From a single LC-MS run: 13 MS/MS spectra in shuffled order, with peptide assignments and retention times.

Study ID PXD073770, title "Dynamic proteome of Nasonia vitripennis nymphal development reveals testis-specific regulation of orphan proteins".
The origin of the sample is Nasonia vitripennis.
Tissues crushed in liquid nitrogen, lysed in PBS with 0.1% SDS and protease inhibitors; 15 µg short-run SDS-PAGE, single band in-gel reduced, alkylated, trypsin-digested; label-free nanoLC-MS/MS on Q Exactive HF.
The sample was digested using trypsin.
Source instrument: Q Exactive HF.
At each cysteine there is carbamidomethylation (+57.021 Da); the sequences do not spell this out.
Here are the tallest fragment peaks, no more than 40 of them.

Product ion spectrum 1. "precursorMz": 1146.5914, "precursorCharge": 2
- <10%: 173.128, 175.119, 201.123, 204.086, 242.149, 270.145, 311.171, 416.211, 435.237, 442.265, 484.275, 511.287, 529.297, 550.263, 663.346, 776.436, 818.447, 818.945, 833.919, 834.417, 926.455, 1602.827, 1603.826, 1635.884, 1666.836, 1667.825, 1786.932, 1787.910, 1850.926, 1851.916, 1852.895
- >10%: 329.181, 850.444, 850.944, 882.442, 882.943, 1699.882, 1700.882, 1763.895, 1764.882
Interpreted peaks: {"y1": 175.119, "y3": 435.237, "y4": 550.263, "y5": 663.346, "y6": 776.436, "y14": 1666.836, "y14^2": 833.919, "y15": 1763.895, "y15^2": 882.442, "y16": 1850.926, "b2": 201.123, "b3": 329.181, "b4": 442.265, "b5": 529.297, "y14-64": 1602.827, "y15-64": 1699.882, "y15-64^2": 850.444, "b3-18": 311.171, "b5-18": 511.287, "a2": 173.128, "internal LQ": 242.149, "y14^2+i": 834.417, "y15-64^2+i": 850.944, "y15^2+i": 882.943, "y14-64+i": 1603.826, "y14+i": 1667.825, "y15-64+i": 1700.882, "y16+i": 1851.916}
What it could be:
1. SLQLSPPGSFNM(+15.99)QIILDM(+15.99)LR, 0.99
Eluted at 83.5 min

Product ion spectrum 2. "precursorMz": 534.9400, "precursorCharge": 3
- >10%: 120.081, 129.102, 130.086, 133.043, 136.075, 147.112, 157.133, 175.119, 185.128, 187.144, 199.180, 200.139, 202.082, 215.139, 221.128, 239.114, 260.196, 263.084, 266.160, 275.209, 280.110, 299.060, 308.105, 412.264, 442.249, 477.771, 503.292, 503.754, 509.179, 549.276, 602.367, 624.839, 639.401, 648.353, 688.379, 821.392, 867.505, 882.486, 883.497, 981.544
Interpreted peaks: {"y1": 147.112, "y2": 275.209, "y3": 412.264, "y5": 639.401, "y7": 867.505, "y8": 981.544, "y11^2": 648.353, "b2": 308.105, "b4": 509.179, "y1-18": 129.102, "y1-17": 130.086, "a1": 133.043, "a2": 280.110, "imm. F": 120.081}
What it could be:
1. CFSNINDLNIHKK, 0.99
Eluted at 34.0 min

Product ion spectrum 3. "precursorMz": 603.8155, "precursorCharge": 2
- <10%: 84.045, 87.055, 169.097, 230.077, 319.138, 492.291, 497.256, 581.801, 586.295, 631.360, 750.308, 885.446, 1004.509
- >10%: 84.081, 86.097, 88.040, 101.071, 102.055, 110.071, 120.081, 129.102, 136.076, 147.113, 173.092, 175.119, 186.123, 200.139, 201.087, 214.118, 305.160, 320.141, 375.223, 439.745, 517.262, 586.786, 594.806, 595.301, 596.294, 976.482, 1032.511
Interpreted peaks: {"y1": 175.119, "y4": 492.291, "y6^2": 375.223, "y7^2": 439.745, "y8^2": 497.256, "b2": 214.118, "b8": 885.446, "b9": 1032.511, "y2-17": 305.160, "y5-17": 631.360, "y8-17": 976.482, "a1": 87.055, "a2": 186.123, "a9": 1004.509, "prec-18^2": 594.806, "prec-17^2": 595.301, "imm. E-18": 84.045, "imm. D": 88.040, "imm. E": 102.055, "imm. F": 120.081}
What it could be:
1. NVDETRAVFR, 0.99
Eluted at 29.1 min

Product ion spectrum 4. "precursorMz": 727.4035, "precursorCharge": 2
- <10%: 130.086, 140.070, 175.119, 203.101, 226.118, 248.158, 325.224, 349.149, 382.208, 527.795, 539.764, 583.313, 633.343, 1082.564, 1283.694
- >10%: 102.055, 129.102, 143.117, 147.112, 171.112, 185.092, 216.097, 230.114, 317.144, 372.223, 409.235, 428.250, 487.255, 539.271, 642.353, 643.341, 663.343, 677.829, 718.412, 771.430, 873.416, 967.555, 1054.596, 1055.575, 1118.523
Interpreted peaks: {"y1": 147.112, "y3": 372.223, "y6": 643.341, "y7": 771.430, "y9": 967.555, "y10": 1054.596, "y10^2": 527.795, "y12": 1283.694, "y12^2": 642.353, "b2": 171.112, "b5": 487.255, "b11": 1082.564, "y1-18": 129.102, "y1-17": 130.086, "y11-17^2": 583.313, "y12-18^2": 633.343, "b4-18": 382.208, "a2": 143.117, "internal SP": 185.092, "internal QS": 216.097, "internal PQ": 226.118, "internal TQ": 230.114, "internal TQS": 317.144, "internal PVK": 325.224}
What it could be:
1. AVTQSPVKPSSPQK, 0.99
Eluted at 15.9 min

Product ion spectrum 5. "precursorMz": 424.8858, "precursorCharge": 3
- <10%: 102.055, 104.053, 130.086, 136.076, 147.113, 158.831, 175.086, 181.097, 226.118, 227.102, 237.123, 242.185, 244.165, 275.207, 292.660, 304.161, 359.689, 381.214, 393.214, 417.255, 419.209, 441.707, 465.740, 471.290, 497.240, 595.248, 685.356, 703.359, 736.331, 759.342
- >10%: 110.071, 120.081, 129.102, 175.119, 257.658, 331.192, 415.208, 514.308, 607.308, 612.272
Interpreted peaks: {"y1": 175.119, "y3": 417.255, "y4": 514.308, "y4^2": 257.658, "y5^2": 331.192, "b4": 497.240, "b5": 612.272, "b6": 759.342, "b5-17": 595.248, "prec-17^3": 419.209, "imm. F": 120.081}
What it could be:
1. QRPDDFPNKR, 0.99
Eluted at 12.3 min

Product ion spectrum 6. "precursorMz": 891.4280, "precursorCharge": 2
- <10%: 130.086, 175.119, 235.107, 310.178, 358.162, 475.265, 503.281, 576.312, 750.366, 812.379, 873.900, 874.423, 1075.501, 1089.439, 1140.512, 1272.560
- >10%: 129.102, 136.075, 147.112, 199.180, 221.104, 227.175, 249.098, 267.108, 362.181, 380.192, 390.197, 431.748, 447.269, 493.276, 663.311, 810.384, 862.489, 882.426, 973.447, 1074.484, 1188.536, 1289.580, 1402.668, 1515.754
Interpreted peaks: {"y1": 147.112, "y3": 390.197, "y4": 503.281, "y5": 663.311, "y6": 810.384, "y7": 973.447, "y8": 1074.484, "y9": 1188.536, "y10": 1289.580, "y11": 1402.668, "y12": 1515.754, "b2": 267.108, "b3": 380.192, "b4": 493.276, "y1-18": 129.102, "y1-17": 130.086, "y10-17": 1272.560, "b2-18": 249.098, "b3-18": 362.181, "b4-18": 475.265, "b5-18": 576.312, "prec-18^2": 882.426, "internal LI-28": 199.180, "internal LI": 227.175, "imm. Y": 136.075}
What it could be:
1. EHLITNTYFCLNEK, 0.99
Eluted at 58.5 min

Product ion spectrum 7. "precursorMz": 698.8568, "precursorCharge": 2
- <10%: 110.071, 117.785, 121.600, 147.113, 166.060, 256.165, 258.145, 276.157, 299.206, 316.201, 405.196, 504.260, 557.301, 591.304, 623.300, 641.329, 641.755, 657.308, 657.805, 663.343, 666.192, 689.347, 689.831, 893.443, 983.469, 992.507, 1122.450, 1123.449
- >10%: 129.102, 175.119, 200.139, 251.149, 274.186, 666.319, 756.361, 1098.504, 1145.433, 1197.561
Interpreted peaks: {"y1": 147.113, "y2": 276.157, "y3": 405.196, "y4": 504.260, "y5": 641.329, "y6": 756.361, "y8": 983.469, "y9": 1098.504, "y10": 1197.561, "y11^2": 663.343, "b2": 200.139, "b3": 299.206, "b8": 893.443, "b9": 992.507, "y1-18": 129.102, "y2-18": 258.145, "imm. H": 110.071}
What it could be:
1. AKVDNIDHVEEK, 0.99
Eluted at 15.4 min

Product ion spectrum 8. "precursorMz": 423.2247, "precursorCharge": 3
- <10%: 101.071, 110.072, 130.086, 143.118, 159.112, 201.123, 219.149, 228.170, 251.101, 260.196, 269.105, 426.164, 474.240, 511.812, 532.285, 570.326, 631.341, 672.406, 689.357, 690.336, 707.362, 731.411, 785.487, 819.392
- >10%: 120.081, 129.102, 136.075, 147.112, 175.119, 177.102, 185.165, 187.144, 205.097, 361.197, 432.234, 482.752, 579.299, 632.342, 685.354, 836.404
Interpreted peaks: {"y1": 175.119, "y2": 361.197, "y3": 432.234, "y4": 579.299, "y5": 707.362, "y6": 836.404, "y7^2": 482.752, "y8^2": 532.285, "b2": 205.097, "b6": 689.357, "y5-17": 690.336, "y7-17^2": 474.240, "b7-17": 819.392, "a2": 177.102, "internal VK": 228.170, "imm. Q": 101.071, "imm. F": 120.081}
What it could be:
1. GFVKEQFAWR, 0.99
Eluted at 50.3 min

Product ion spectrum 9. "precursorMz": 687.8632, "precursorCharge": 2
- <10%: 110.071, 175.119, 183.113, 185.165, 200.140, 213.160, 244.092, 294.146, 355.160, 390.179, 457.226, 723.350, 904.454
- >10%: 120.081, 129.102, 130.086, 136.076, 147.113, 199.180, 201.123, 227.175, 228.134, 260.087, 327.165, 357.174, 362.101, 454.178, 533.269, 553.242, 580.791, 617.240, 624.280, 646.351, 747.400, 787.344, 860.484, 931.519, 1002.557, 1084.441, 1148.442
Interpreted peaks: {"y1": 147.113, "y5": 533.269, "y6": 646.351, "y7": 747.400, "y8": 860.484, "y9": 931.519, "y10": 1002.557, "b3": 260.087, "y1-18": 129.102, "y1-17": 130.086, "y2-18": 200.140, "y2-17": 201.123, "b4-18": 355.160}
What it could be:
1. GDSLAALTLNNSAK, 0.99
Likely interfering peptide: LIDDMVAYCM(+15.99)K, charge 2, m/z 687.81; its peaks: b2 227.175, y2 294.146, y3 454.178, b4 457.226, y4 617.240, y6 787.344, y9 1148.442
Eluted at 55.5 min

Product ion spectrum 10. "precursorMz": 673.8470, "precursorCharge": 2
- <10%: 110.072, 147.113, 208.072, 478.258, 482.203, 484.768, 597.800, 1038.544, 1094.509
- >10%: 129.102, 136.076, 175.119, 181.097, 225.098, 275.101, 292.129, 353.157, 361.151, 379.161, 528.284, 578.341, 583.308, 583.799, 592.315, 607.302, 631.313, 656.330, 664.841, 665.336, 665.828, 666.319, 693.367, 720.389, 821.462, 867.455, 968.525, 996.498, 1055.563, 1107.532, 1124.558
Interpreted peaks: {"y1": 175.119, "y4": 578.341, "y5": 693.367, "y6": 821.462, "y7": 968.525, "y7^2": 484.768, "y8": 1055.563, "y8^2": 528.284, "y9^2": 592.315, "b2": 292.129, "b3": 379.161, "y8-17": 1038.544, "y9-18^2": 583.308, "y9-17^2": 583.799, "b2-17": 275.101, "b3-18": 361.151, "prec-18^2": 664.841, "prec-17^2": 665.336, "imm. Y": 136.076}
What it could be:
1. YQSFKDFQKR, 0.99
Likely interfering peptide: SHQEFIETTTR, charge 2, m/z 674.82; its peaks: b2 225.098, b3 353.157, y4 478.258, y5 607.302, y6 720.389, y7 867.455, y8 996.498, y9 1124.558
Eluted at 24.3 min

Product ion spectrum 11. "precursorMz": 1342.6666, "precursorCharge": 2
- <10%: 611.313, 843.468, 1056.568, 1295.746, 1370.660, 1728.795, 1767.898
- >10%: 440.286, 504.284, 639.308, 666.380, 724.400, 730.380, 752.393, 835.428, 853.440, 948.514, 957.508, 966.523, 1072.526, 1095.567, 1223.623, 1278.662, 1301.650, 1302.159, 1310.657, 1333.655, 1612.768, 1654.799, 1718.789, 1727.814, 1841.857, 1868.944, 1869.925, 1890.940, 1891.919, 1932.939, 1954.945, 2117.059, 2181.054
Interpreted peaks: {"y4": 504.284, "y6": 730.380, "y7": 843.468, "y8": 957.508, "y9": 1072.526, "y14": 1718.789, "y16": 1932.939, "b6": 639.308, "b7": 752.393, "b8": 853.440, "b9": 966.523, "b10": 1095.567, "b11": 1223.623, "b12": 1370.660, "b15": 1727.814, "b16": 1841.857, "b17": 1954.945, "b19": 2181.054, "y4-64": 440.286, "y6-64": 666.380, "y14-64": 1654.799, "b8-18": 835.428, "b9-18": 948.514, "b17-64": 1890.940, "a6": 611.313, "a7": 724.400, "prec-64^2": 1310.657, "prec-18^2": 1333.655}
What it could be:
1. TTGLEHLTLEQM(+15.99)LEDNLPEPM(+15.99)LK, 0.99
Eluted at 79.1 min

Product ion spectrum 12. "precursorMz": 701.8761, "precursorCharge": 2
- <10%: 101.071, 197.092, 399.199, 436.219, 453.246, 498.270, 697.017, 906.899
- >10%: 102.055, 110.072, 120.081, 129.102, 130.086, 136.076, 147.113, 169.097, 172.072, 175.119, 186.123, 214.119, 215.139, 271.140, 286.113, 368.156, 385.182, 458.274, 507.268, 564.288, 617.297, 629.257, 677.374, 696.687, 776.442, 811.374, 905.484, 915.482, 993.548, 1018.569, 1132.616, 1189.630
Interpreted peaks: {"y1": 175.119, "y4": 507.268, "y5": 564.288, "y6": 677.374, "y7": 776.442, "y8": 905.484, "y8^2": 453.246, "y9": 1018.569, "y10": 1132.616, "y11": 1189.630, "b2": 214.119, "b3": 271.140, "b4": 385.182, "b5": 498.270, "b2-17": 197.092, "b4-17": 368.156, "a2": 186.123, "internal NG": 172.072, "internal NGN": 286.113, "internal NGNI": 399.199, "imm. E": 102.055, "imm. F": 120.081}
What it could be:
1. VNGNIEVLGFNAR, 0.99
Eluted at 64.8 min

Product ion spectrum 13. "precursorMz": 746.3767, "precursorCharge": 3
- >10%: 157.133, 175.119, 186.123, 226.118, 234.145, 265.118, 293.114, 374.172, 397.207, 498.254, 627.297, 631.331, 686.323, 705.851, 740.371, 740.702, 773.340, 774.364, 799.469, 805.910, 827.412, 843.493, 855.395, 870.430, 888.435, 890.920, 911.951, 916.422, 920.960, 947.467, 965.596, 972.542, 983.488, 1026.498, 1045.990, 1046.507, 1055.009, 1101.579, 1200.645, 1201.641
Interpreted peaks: {"y2": 234.145, "y3": 397.207, "y4": 498.254, "y5": 627.297, "y7": 827.412, "y14^2": 855.395, "y15^2": 890.920, "y16^2": 947.467, "y18^2": 1026.498, "y19^2": 1055.009, "b2": 186.123, "b13^2": 705.851, "b15^2": 805.910, "b16^2": 870.430, "b17^2": 920.960, "b17-18^2": 911.951, "prec-17^3": 740.702, "internal TY": 265.118}
What it could be:
1. KGSALAYLGRYDDSIETYSK, 0.99
Eluted at 57.0 min